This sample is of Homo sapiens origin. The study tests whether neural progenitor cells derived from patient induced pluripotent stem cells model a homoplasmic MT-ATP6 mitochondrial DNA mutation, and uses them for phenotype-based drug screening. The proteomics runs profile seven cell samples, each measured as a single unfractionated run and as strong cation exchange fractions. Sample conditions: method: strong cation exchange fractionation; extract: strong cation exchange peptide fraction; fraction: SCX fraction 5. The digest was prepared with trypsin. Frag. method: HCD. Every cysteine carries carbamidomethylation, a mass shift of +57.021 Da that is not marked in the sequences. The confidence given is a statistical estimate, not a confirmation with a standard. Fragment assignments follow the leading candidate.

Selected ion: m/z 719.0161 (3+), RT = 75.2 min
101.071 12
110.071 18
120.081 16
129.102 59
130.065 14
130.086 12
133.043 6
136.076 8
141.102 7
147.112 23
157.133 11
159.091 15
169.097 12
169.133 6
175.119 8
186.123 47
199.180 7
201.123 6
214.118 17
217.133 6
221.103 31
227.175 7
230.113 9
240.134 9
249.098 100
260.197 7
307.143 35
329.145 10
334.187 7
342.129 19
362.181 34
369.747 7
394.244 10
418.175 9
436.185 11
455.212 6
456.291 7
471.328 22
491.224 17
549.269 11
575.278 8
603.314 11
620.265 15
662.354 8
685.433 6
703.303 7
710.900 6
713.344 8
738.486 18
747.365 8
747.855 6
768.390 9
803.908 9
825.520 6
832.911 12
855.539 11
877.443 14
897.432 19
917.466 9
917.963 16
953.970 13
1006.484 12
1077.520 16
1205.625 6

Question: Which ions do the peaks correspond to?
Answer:
  147.112 y1 +K
  307.143 y2 +C
  436.185 y3 +E
  549.269 y4 +L
  662.354 y5 +L
  877.443 y7 +SQ
  1006.484 y8 +E
  1077.520 y9 +A
  1205.625 y10 +K
  603.314 y10²⁺
  768.390 y13²⁺ +TTQ
  832.911 y14²⁺ +E
  897.432 y15²⁺ +E
  953.970 y16²⁺ +L
  249.098 b2 +[Gln->pyro-Glu]-QH
  362.181 b3 +L
  491.224 b4 +E
  620.265 b5 +E
  575.278 b10²⁺
  129.102 y1-H2O
  130.086 y1-NH3
  418.175 y3-H2O
  703.303 b6-H2O
  221.103 a2
  334.187 a3
  713.344 p-NH3³⁺
  199.180 int. LL-CO
  227.175 int. LL
  230.113 int. TQ
  101.071 immonium Q
  110.071 immonium H
  133.043 immonium C(cam)

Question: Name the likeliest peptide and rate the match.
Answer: [Gln->pyro-Glu]-QHLEETTQKAESQLLECK, 0.99

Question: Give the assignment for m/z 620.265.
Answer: At m/z 620.265: b5, corresponding to the first 5 residues (QHLEE), charge 1+.

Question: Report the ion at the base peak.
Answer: The ion b2 gives the peak at m/z 249.098; it corresponds to the first 2 residues (QH), charge 1+.

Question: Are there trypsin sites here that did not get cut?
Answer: missed=1; after K9.